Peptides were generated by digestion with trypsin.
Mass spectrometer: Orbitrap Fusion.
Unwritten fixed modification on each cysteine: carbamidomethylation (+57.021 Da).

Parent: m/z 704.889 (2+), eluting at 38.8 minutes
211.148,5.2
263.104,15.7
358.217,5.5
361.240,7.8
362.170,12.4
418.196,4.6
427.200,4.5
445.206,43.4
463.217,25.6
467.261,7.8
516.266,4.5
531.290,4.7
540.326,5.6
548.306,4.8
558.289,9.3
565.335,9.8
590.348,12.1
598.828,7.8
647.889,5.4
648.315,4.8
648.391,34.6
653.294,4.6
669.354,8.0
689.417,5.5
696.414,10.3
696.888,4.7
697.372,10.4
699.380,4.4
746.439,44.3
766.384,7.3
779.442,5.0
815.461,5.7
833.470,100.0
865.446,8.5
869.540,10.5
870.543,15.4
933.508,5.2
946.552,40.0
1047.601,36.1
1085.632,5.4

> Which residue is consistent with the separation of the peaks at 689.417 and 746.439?
Difference 57.022, in line with glycine (G) (residue mass 57.021).

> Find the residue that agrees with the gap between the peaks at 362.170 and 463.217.
With a residue mass of 101.048, threonine (T) matches the gap of 101.047.

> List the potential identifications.
FDVTISGVTQTLK
Estimated confidence: 99%
Not ruled out: none

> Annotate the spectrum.
263.10: b2, 361.24: y3, 362.17: b3, 445.21: b4-H2O, 463.22: b4, 558.29: b5-H2O, 590.35: y5, 689.42: y6, 746.44: y7, 815.46: y8-H2O, 833.47: y8, 946.55: y9, 1047.60: y10

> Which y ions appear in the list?
y3, y5, y6, y7, y8, y9 and y10.